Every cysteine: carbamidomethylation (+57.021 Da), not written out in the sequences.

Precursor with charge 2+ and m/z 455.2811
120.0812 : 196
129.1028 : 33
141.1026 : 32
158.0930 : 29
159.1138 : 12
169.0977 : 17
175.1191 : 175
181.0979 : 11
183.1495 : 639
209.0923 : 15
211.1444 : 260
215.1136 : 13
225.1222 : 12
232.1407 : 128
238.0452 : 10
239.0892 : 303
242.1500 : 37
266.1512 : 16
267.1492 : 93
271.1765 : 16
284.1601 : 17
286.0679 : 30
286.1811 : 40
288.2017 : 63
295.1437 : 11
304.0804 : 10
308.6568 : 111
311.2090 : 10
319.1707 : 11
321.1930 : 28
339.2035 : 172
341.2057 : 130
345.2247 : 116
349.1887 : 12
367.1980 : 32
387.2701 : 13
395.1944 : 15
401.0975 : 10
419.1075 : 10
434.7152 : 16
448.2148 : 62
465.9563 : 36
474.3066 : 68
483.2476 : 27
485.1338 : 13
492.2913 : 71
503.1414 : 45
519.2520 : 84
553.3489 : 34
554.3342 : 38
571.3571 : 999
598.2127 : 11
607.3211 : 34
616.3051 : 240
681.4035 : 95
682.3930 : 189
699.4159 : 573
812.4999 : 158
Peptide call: PIQPSVLR [high, 99%]
Mods: none
Molecular formula: C41H72N12O11
Intensity explained: 67%
Protein: Synaptotagmin-17 (SYT17, Q9BSW7)
Position in protein: 138-145
Precursor neutral mass: 908.548 Da
Order not fixed by the main ion series: none
Assigned peaks:
| m/z | ion |
|---|---|
| 158.0930 | y1-NH3 |
| 175.1191 | y1 |
| 183.1495 | a2 |
| 211.1444 | b2 |
| 242.1500 | int IQ |
| 266.1512 | int PSV-H2O |
| 271.1765 | y2-NH3 |
| 284.1601 | int PSV |
| 286.1811 | y5²⁺ |
| 288.2017 | y2 |
| 311.2090 | a3 |
| 321.1930 | b3-H2O |
| 339.2035 | b3 |
| 341.2057 | y6-H2O²⁺ |
| 387.2701 | y3 |
| 474.3066 | y4 |
| 553.3489 | y5-H2O |
| 554.3342 | y5-NH3 |
| 571.3571 | y5 |
| 681.4035 | y6-H2O |
| 682.3930 | y6-NH3 |
| 699.4159 | y6 |
| 812.4999 | y7 |

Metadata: Source species: Homo sapiens. The technique used to fragment the peptides was HCD.